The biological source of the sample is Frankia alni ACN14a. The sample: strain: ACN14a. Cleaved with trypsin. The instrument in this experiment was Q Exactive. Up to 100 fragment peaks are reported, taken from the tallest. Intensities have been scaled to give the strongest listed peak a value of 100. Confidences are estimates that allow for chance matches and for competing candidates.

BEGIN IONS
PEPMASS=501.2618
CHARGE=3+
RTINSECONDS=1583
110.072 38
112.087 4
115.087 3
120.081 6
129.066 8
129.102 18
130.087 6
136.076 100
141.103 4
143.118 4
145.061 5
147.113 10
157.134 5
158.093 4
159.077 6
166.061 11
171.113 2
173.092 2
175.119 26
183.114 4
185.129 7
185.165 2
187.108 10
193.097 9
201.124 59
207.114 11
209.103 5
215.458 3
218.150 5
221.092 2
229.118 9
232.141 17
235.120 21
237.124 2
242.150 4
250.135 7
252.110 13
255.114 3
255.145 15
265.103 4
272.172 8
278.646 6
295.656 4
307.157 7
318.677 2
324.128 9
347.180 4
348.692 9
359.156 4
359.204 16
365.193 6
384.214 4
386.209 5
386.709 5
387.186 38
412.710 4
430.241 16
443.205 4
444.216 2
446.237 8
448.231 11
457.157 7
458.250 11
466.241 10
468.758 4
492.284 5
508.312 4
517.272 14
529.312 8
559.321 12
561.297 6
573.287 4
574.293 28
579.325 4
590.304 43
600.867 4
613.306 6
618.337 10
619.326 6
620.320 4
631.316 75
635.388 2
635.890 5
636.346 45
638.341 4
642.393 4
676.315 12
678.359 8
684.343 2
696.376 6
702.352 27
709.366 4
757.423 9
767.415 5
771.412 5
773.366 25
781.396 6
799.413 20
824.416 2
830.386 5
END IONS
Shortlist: {"HNLTIGYAGGSASPR picked at isotope +1": "very likely, 90%"}
Modified residues: none | Monoisotopic mass: 1499.7481 Da | Explained intensity: 53% | Residues the ladder does not order: H1-N2
Marked peaks:
m/z 136.076: Y immonium
m/z 631.316: y7
m/z 636.346: b6
m/z 110.072: H immonium
m/z 574.293: y6
m/z 702.352: y8
m/z 175.119: y1
m/z 799.413: b7
m/z 359.204: y3
m/z 430.241: y4
m/z 255.145: y2-NH3
m/z 517.272: y5
m/z 252.110: b2
m/z 448.231: b4-H2O
m/z 207.114: y4-NH3++
m/z 618.337: b6-H2O
m/z 466.241: b4
m/z 193.097: internal-GY-CO
m/z 129.066: internal-AG
m/z 272.172: y2
m/z 307.157: y7-H2O++
m/z 250.135: y5-H2O++
m/z 619.326: b6-NH3
m/z 365.193: b3
m/z 613.306: y7-H2O
m/z 278.646: y6-H2O++
m/z 159.077: internal-SA
m/z 781.396: b7-H2O
m/z 771.412: a7
m/z 145.061: internal-GS
m/z 112.087: R-NH3 immonium
m/z 158.093: y1-NH3
m/z 579.325: b5
m/z 347.180: b3-H2O
m/z 143.118: internal-IG-CO
m/z 684.343: y8-H2O
m/z 318.677: b6++
m/z 171.113: internal-IG
m/z 221.092: internal-GY